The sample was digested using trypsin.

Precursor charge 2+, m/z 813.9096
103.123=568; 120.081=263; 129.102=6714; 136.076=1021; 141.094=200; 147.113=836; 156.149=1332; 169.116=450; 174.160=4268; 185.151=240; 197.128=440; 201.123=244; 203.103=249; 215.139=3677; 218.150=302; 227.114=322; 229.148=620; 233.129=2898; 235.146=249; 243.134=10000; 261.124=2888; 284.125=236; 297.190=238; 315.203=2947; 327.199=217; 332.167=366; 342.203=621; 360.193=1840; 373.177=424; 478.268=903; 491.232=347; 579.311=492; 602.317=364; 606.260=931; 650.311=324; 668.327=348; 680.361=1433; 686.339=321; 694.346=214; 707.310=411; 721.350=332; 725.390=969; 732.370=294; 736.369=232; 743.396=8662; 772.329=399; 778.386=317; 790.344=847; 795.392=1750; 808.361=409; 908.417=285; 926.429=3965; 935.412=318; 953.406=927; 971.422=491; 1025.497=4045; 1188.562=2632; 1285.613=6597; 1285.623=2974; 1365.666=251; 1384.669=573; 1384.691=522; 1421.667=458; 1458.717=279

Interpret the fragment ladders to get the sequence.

The precursor at m/z 813.9096 with charge 2+ has a neutral mass of 1625.805 Da.

y series, reading in from the C-terminus, initial value water plus a proton (19.018):
y1 147.113: +128.095 = K
y2 218.150: +71.037 = A
y3 315.203: +97.053 = P
y4 478.268: +163.065 = Y
y5 579.311: +101.043 = T
y6 680.361: +101.050 = T
y7 795.392: +115.031 = D
y8 926.429: +131.037 = M
y9 1025.497: +99.068 = V
y10 1188.562: +163.065 = Y
y11 1285.613: +97.051 = P
y12 1384.691: +99.078 = V
Between the last y ion and the whole peptide (MH+): 242.12 = possibly E + L/I, or K + N, or N + Q (order not shown)

From the N-terminus, the b series, with one proton (1.007) as its origin:
b2 243.134: +242.127 = possibly E + L/I, or K + N (order not shown)
b3 342.203: +99.069 = V
b5 602.317: +260.114 = possibly L/I + M(+15.99), or P + Y (order not shown)

These steps get as far as <242.127>VPYVMDTTYPAK, leaving the gaps open.

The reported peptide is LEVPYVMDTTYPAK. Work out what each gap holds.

The gap of 242.127 is LE, calculated 242.127.
The whole peptide comes to 1625.801 Da, against 1625.805 measured.

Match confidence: 0.99
Peak labels: 147.113 y1 | 218.150 y2 | 315.203 y3 | 478.268 y4 | 579.311 y5 | 680.361 y6 | 795.392 y7 | 926.429 y8 | 1025.497 y9 | 1188.562 y10 | 1285.613 y11 | 1384.691 y12 | 243.134 b2 | 342.203 b3 | 602.317 b5 | 129.102 y1-H2O | 201.123 y2-NH3 | 297.190 y3-H2O | 908.417 y8-H2O | 215.139 a2 | 197.128 int(VP) | 203.103 int(TT) | 233.129 int(PY-CO) | 261.124 int(PY) | 360.193 int(VPY) | 491.232 int(PYVM) | 606.260 int(PYVMD) | 707.310 int(PYVMDT) | 136.076 Y immonium